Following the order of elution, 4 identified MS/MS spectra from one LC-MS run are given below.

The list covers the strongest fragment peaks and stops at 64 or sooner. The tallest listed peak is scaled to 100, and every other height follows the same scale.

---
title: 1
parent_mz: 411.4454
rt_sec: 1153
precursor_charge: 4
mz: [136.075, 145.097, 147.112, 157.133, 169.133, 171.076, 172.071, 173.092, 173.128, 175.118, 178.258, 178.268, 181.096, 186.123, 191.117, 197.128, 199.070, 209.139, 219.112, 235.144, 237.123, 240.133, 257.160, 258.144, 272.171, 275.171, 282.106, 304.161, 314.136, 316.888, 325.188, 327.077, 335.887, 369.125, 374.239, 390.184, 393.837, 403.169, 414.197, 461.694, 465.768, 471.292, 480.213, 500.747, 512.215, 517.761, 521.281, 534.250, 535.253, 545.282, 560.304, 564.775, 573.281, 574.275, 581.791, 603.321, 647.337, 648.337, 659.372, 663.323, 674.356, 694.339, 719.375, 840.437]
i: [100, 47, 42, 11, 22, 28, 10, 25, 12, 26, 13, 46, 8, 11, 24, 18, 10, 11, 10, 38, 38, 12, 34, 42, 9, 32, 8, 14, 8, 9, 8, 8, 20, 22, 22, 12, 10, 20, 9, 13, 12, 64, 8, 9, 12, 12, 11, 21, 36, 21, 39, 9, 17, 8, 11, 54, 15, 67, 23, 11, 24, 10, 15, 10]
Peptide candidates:
1) ESTYQGHHTMPVQK: confident
Modifications: none | Molecular formula: C70H107N21O23S | Theoretical neutral mass: 1641.7569 Da
Assigned peaks:
- imm Y, 136.08
- y4, 471.29
- y1, 147.11
- y2-NH3, 258.14
- y2-H2O, 257.16
- y2, 275.17
- y3, 374.24
- y10-NH3 2+, 573.28
- b8-H2O 2+, 461.69
- y9 2+, 517.76
- b9-H2O 2+, 512.22
- y11 2+, 663.32
- y10 2+, 581.79
- b2-H2O, 199.07
- y7, 840.44
- int(PVQ), 325.19
- b8 3+, 314.14

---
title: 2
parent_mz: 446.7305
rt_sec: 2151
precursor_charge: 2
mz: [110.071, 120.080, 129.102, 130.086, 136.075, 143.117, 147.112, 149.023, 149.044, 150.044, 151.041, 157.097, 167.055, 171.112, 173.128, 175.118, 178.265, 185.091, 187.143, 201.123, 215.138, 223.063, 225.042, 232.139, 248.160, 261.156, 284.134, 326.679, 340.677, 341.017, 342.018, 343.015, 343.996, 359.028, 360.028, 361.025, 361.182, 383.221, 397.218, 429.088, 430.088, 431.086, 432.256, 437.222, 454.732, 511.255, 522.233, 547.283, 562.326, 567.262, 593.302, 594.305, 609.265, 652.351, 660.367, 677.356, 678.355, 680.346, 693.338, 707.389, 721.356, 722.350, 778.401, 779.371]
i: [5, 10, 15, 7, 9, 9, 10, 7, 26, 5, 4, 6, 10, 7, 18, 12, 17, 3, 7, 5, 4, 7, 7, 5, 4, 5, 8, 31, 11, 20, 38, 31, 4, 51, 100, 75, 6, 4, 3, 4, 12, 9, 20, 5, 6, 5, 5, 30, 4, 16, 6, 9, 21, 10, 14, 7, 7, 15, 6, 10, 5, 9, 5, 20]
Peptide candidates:
1) LGLSEMSR: probable
Modifications: none | Molecular formula: C36H65N11O13S | Theoretical neutral mass: 891.4484 Da
Assigned peaks:
- y5, 609.27
- y7, 779.37
- y1, 175.12
- y6, 722.35
- a2, 143.12
- b2, 171.11
- y4, 522.23

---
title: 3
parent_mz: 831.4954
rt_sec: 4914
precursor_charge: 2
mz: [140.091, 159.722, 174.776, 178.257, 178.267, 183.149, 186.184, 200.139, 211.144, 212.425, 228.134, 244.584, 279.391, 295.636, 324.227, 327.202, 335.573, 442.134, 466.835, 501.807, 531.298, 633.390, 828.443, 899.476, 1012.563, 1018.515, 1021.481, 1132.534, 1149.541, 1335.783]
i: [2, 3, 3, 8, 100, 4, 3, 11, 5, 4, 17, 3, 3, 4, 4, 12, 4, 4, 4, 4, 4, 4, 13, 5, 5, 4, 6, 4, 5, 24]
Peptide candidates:
1) NLVPLLLAPENLVEK: probable
Modifications: none | Molecular formula: C77H132N18O22 | Theoretical neutral mass: 1660.9764 Da
Assigned peaks:
- y12, 1335.78
- b2, 228.13
- y7, 828.44
- b3, 327.20
- a2, 200.14
- y9, 1012.56
- y8, 899.48
- int(PLL), 324.23
- b6-NH3, 633.39

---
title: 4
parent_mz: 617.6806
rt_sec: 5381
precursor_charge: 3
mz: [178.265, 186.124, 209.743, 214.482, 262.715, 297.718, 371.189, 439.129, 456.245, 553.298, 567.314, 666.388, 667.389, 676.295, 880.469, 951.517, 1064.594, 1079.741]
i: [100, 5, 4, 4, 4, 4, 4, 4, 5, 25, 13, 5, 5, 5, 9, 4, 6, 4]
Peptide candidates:
1) LEQLVSILMASIPPPDK: probable
Modifications: none | Molecular formula: C84H143N19O25S | Theoretical neutral mass: 1850.0223 Da
Assigned peaks:
- y5, 553.30
- y6, 666.39
- y4, 456.25
- b3, 371.19

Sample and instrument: Baboons were injected in the striatum with small or large alpha-synuclein proteopathic seeds purified from Parkinson's disease brains to study prion-like spreading in primates. Proteomics of the putamen (local) and entorhinal cortex (distant) was performed to assess temporal and spatial responses to seed injection. Sample details: organism: Papio (baboon). Digestion protease: trypsin. How were the spectra acquired? On Orbitrap Fusion Lumos, using HCD.